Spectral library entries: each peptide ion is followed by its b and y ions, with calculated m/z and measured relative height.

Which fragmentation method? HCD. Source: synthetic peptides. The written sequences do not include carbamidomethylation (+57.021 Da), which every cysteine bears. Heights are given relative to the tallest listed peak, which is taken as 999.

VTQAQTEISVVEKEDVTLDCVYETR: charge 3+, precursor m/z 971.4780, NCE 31
175.12 : 787 <y1>, 201.12 : 369 <b2>, 276.17 : 453 <y2>
329.18 : 316 <b3>, 400.22 : 346 <b4>, 667.34 : 392 <y5>
814.39 : 400 <y13++>, 827.37 : 823 <y6>, 829.42 : 340 <b15++>
878.91 : 357 <y14++>, 928.44 : 615 <y15++>, 942.40 : 776 <y7>
1021.49 : 420 <y17++>, 1055.48 : 355 <y8>, 1142.55 : 315 <y19++>
1156.53 : 999 <y9>, 1193.08 : 421 <y20++>, 1254.61 : 233 <b22++>
1255.60 : 334 <y10>, 1292.63 : 315 <y22++>, 1370.63 : 389 <y11>
1499.67 : 526 <y12>, 1627.76 : 311 <y13>, 1855.87 : 247 <y15>

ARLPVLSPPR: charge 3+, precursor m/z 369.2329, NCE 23
171.12 : 5 <b3++>, 175.12 : 51 <y1>, 185.12 : 115 <y3++>
219.64 : 78 <b4++>, 228.15 : 14 <b2>, 228.63 : 98 <y4++>
269.18 : 27 <b5++>, 272.17 : 83 <y2>, 285.17 : 24 <y5++>
325.72 : 45 <b6++>, 341.23 : 263 <b3>, 369.22 : 999 <y3>
438.28 : 17 <b4>, 456.26 : 743 <y4>, 537.35 : 817 <b5>
569.34 : 317 <y5>, 650.43 : 209 <b6>, 668.41 : 10 <y6>
737.47 : 27 <b7>

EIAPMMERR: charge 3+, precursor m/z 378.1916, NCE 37
166.11 : 129 <y2++>, 175.12 : 999 <y1>, 230.63 : 30 <y3++>
243.13 : 84 <b2>, 296.16 : 162 <y4++>, 331.22 : 88 <y2>
361.68 : 484 <y5++>, 410.20 : 608 <y6++>, 445.72 : 211 <y7++>
460.26 : 67 <y3>, 591.30 : 150 <y4>, 722.34 : 100 <y5>

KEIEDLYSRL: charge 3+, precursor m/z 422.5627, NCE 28
132.10 : 404 <y1>, 258.14 : 54 <b2>, 269.65 : 41 <y4++>
288.20 : 50 <y2>, 371.23 : 175 <b3>, 375.24 : 788 <y3>
500.27 : 83 <b4>, 538.30 : 999 <y4>, 615.30 : 481 <b5>
651.38 : 71 <y5>, 728.38 : 63 <b6>, 766.41 : 37 <y6>

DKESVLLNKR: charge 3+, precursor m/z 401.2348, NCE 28
152.11 : 4 <y2++>, 175.12 : 158 <y1>, 209.13 : 43 <y3++>
244.13 : 85 <b2>, 265.67 : 179 <y4++>, 303.21 : 133 <y2>
322.22 : 242 <y5++>, 336.68 : 9 <b6++>, 371.75 : 84 <y6++>
373.17 : 83 <b3>, 415.27 : 237 <y7++>, 417.26 : 824 <y3>
460.20 : 142 <b4>, 479.79 : 523 <y8++>, 530.34 : 999 <y4>
543.84 : 35 <y9++>, 559.27 : 397 <b5>, 643.42 : 401 <y5>
672.36 : 174 <b6>, 742.49 : 44 <y6>, 785.44 : 16 <b7>
829.53 : 30 <y7>, 958.57 : 5 <y8>

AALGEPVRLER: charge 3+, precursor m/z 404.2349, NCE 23
143.08 : 105 <b2>, 175.12 : 20 <y1>, 256.17 : 14 <b3>
287.18 : 1 <y4++>, 304.16 : 1 <y2>, 313.19 : 2 <b4>
336.71 : 1 <y5++>, 385.24 : 90 <y6++>, 417.25 : 2 <y3>
442.23 : 1 <b5>, 449.76 : 43 <y7++>, 478.27 : 759 <y8++>
534.81 : 999 <y9++>, 570.33 : 166 <y10++>, 769.47 : 1 <y6>

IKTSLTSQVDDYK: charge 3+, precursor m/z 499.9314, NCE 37
147.11 : 314 <y1>, 242.19 : 90 <b2>, 310.18 : 999 <y2>
320.15 : 12 <y5++>, 322.70 : 16 <b6++>, 343.23 : 43 <b3>
384.18 : 11 <y6++>, 425.20 : 251 <y3>, 430.27 : 106 <b4>
540.23 : 473 <y4>, 543.35 : 87 <b5>, 639.30 : 509 <y5>
644.40 : 56 <b6>, 731.43 : 20 <b7>, 767.36 : 78 <y6>
854.39 : 181 <y7>, 859.49 : 30 <b8>, 955.44 : 50 <y8>
1068.52 : 8 <y9>, 1155.55 : 7 <y10>, 1256.60 : 6 <y11>

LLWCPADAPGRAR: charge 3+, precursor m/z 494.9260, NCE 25
175.12 : 11 <y1>, 227.18 : 102 <b2>, 246.16 : 2 <y2>
278.67 : 1 <y5++>, 314.19 : 102 <y6++>, 371.70 : 5 <y7++>
407.22 : 10 <y8++>, 413.25 : 21 <b3>, 455.75 : 516 <y9++>
535.76 : 378 <y10++>, 556.33 : 4 <y5>, 573.29 : 14 <b4>
627.37 : 44 <y6>, 628.80 : 999 <y11++>, 685.34 : 94 <y12++>
742.40 : 3 <y7>, 856.40 : 3 <b7>, 910.49 : 12 <y9>

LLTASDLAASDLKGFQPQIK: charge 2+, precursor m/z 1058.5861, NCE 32
147.11 : 86 <y1>, 227.18 : 290 <b2>, 260.20 : 112 <y2>
328.22 : 258 <b3>, 485.31 : 999 <y4>, 601.32 : 394 <b6>
817.46 : 363 <y7>, 894.98 : 155 <y17++>, 1260.69 : 510 <y11>
1331.73 : 564 <y12>, 1402.77 : 324 <y13>, 1631.86 : 88 <b16>

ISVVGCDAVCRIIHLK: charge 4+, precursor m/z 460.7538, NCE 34
147.11 : 526 <y1>, 201.12 : 491 <b2>, 260.20 : 551 <y2>
300.19 : 258 <b3>, 370.56 : 54 <y9+++>, 397.26 : 385 <y3>
399.26 : 268 <b4>, 456.28 : 44 <b5>, 470.28 : 268 <y7++>
510.34 : 87 <y4>, 519.82 : 690 <y8++>, 555.33 : 619 <y9++>
612.85 : 859 <y10++>, 692.86 : 255 <y11++>, 721.37 : 999 <y12++>
722.38 : 416 <b13++>, 731.34 : 48 <b7>, 770.91 : 622 <y13++>
939.56 : 135 <y7>, 1038.62 : 49 <y8>